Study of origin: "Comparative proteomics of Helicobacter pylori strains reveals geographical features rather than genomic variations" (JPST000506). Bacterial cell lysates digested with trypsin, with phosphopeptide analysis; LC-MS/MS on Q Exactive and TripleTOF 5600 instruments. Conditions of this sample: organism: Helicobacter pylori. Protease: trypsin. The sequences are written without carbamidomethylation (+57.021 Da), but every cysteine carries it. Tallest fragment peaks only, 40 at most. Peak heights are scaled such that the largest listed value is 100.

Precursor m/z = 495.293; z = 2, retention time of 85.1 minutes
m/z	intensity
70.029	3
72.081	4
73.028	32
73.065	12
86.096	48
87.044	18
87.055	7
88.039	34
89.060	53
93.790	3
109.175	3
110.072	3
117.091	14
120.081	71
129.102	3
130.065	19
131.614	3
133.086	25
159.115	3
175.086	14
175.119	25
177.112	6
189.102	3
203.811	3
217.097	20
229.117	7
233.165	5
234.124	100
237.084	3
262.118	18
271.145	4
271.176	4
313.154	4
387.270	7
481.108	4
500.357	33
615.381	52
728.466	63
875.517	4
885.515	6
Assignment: NFLDLVLR
Confidence: 0.99
Calculated monoisotopic mass: 988.5706 Da
Intensity explained: 64%
Bond coverage: 5 of 7
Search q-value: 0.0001
Neutral mass: 988.571 Da
Stretches of unproven order: N1-F2, V6-L7
Fragment assignments: 175.119 = y1+; 387.270 = y3+; 500.357 = y4+; 615.381 = y5+; 728.466 = y6+; 262.118 = b2+; 271.176 = y2-NH3+; 87.055 = a1+; 234.124 = a2+; 229.117 = LD internal; 72.081 = V immonium; 86.096 = L/I immonium; 88.039 = D immonium; 120.081 = F immonium